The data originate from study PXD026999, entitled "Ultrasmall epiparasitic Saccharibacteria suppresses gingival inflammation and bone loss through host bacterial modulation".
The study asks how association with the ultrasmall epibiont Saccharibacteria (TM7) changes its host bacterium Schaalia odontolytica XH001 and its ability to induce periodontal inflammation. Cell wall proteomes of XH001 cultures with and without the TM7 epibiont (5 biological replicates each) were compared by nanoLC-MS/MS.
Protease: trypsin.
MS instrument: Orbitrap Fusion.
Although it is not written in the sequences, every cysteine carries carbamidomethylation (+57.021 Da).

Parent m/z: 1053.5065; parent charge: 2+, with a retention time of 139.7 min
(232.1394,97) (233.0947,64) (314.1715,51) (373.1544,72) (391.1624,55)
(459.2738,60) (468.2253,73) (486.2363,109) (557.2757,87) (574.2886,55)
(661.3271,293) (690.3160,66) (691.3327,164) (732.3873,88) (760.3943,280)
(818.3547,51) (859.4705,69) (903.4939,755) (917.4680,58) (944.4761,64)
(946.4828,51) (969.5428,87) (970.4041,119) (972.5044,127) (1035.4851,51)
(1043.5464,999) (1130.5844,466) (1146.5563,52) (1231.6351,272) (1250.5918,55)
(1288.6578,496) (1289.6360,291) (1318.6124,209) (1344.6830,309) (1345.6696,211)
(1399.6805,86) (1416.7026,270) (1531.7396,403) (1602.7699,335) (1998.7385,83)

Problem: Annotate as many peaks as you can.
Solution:
y2 +GR 232.1394
y4 +QV 459.2738
y5 +D 574.2886
y6 +S 661.3271
y7 +V 760.3943
y8 +V 859.4705
y9 +S 946.4828
y10 +P 1043.5464
y11 +S 1130.5844
y12 +T 1231.6351
y13 +G 1288.6578
y14 +Q 1416.7026
y15 +D 1531.7396
y16 +A 1602.7699
b2 +TM 233.0947
b4 +AS 391.1624
b7 +LAD 690.3160
y14-NH3 1399.6805
b4-H2O 373.1544
b5-H2O 486.2363
b6-H2O 557.2757

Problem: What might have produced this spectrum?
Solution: {"TMASLADQGTSPSVVSDQVGR": "99%"}

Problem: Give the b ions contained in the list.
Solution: b2, b4 and b7.

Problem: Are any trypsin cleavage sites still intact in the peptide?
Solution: It has none.

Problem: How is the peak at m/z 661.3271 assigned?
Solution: For m/z 661.3271, the assignment is y6: the last 6 residues (SDQVGR), charge 1+.

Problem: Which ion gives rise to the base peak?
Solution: That peak, m/z 1043.5464, is y10: the last 10 residues (PSVVSDQVGR), charge 1+.